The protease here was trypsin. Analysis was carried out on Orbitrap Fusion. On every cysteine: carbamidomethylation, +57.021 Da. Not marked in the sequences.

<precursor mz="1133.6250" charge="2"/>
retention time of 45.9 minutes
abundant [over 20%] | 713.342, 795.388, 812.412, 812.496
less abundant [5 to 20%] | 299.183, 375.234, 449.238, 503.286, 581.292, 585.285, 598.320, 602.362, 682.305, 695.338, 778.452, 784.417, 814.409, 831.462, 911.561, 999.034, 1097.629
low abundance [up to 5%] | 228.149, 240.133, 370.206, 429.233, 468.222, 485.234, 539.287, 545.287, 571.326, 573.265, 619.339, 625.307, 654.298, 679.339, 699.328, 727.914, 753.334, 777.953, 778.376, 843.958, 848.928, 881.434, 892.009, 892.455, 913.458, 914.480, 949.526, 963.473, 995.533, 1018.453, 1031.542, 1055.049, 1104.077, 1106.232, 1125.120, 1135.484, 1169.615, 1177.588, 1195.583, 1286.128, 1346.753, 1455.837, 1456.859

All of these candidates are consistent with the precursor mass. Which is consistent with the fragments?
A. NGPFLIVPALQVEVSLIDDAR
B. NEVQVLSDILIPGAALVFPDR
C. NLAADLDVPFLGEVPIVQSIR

Option: C; peptide: NLAADLDVPFLGEVPIVQSIR. Totals of matched b and y ions: 0 for A, 0 for B and 13 for C.

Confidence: 99%
What each peak is:
| m/z | ion |
|---|---|
| 375.234 | y3 |
| 503.286 | y4 |
| 602.362 | y5 |
| 812.496 | y7 |
| 911.561 | y8 |
| 1097.629 | y10 |
| 727.914 | y13²⁺ |
| 370.206 | b4 |
| 485.234 | b5 |
| 598.320 | b6 |
| 713.342 | b7 |
| 812.412 | b8 |
| 1169.615 | b11 |
| 581.292 | b6-NH3 |
| 695.338 | b7-H2O |
| 795.388 | b8-NH3 |
| 784.417 | a8 |
| 1125.120 | p-NH3²⁺ |